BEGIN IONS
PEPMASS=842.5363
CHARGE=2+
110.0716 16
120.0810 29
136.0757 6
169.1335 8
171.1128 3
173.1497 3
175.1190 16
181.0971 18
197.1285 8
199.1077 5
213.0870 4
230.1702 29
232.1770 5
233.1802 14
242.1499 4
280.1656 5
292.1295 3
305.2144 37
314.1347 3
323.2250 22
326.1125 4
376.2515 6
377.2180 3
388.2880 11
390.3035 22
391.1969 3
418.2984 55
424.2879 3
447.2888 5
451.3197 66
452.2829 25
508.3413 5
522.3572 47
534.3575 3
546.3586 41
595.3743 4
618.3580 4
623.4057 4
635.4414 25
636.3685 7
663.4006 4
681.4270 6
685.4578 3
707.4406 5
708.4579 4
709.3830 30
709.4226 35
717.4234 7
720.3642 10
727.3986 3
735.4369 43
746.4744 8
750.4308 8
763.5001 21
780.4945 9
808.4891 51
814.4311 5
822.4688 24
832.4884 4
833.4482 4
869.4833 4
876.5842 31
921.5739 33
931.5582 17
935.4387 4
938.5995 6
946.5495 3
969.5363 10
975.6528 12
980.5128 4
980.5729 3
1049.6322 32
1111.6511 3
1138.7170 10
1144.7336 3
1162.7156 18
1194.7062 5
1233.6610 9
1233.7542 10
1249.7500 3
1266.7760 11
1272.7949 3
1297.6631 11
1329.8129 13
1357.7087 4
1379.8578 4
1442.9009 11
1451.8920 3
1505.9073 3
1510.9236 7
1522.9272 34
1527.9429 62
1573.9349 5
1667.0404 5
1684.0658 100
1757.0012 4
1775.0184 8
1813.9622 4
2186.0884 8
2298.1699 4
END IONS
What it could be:
1) [TMTpro]-IQYVLQLAK[TMTpro], probability 99%
Theoretical neutral mass: 1683.0580 Da
Precursor error: +0.0 ppm
Explained intensity: 50%
Bond coverage: 8 of 8
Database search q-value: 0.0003
Source protein: ATP-binding cassette sub-family B member 10, mitochondrial (ABCB10, A0A9F2WJ20)
Order taken from the database: none
Assigned peaks:
mz,ion
1684.0658,p+
451.3197,y1+
418.2984,b1+
808.4891,b4+
522.3572,y2+
546.3586,b2+
305.2144,whole tag
709.4226,b3+
921.5739,b5+
1049.6322,b6+
876.5842,y5+
635.4414,y3+
390.3035,a1+
763.5001,y4+
1162.7156,b7+
975.6528,y6+
1266.7760,y8+
1138.7170,y7+
1233.7542,b8+
780.4945,a4+
746.4744,y4-NH3+
136.0757,imm. Y
681.4270,a3+
391.1969,int QYV
1249.7500,y8-NH3+

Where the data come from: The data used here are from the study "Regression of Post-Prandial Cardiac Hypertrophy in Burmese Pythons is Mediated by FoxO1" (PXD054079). Organism of origin: Python bivittatus. Conditions of this sample: material: heart ventricle tissue; mixed: pooled feeding timepoints (TMT multiplex). Proteolysis was carried out with trypsin. The instrument used was Q Exactive HF-X. Peaks come from MaxQuant's processed lists, in which most multiply charged fragments are given as 1+.